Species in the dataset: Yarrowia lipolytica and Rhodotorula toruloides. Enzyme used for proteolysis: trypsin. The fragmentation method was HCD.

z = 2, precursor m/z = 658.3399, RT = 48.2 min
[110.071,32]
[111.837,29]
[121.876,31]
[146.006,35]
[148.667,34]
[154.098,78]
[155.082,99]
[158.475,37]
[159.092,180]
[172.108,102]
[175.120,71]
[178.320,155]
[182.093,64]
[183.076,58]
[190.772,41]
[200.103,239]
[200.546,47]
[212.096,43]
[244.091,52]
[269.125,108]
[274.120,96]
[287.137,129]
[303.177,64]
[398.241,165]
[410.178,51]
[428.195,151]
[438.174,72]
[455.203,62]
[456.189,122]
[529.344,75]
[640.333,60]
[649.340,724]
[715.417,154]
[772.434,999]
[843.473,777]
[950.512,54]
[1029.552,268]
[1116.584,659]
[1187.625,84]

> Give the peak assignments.
175.12 (y1 +R) | 303.18 (y2 +Q) | 529.34 (y4 +II) | 715.42 (y6 +GE) | 772.43 (y7 +G) | 843.47 (y8 +A) | 1029.55 (y9 +W) | 1116.58 (y10 +S) | 1187.63 (y11 +A) | 200.10 (b2 +QA) | 287.14 (b3 +S) | 182.09 (b2-H2O) | 183.08 (b2-NH3) | 269.13 (b3-H2O) | 455.20 (b4-H2O) | 456.19 (b4-NH3) | 172.11 (a2) | 649.34 (prec-H2O++) | 244.09 (internal-GGE) | 274.12 (internal-SW) | 159.09 (imm. W)

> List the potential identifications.
- QASWAGGEIIQR - 99%

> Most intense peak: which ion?
m/z 772.434 is y7: the last 7 residues (GGEIIQR), charge 1+.

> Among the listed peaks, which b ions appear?
b2 and b3.

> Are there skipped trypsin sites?
Zero.

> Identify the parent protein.
dipeptidyl-peptidase III (FGENESH: predicted gene_18.100, A0A0K3CRE9, Rhodotorula toruloides), residues 96 to 107 (shared; other genes: 1).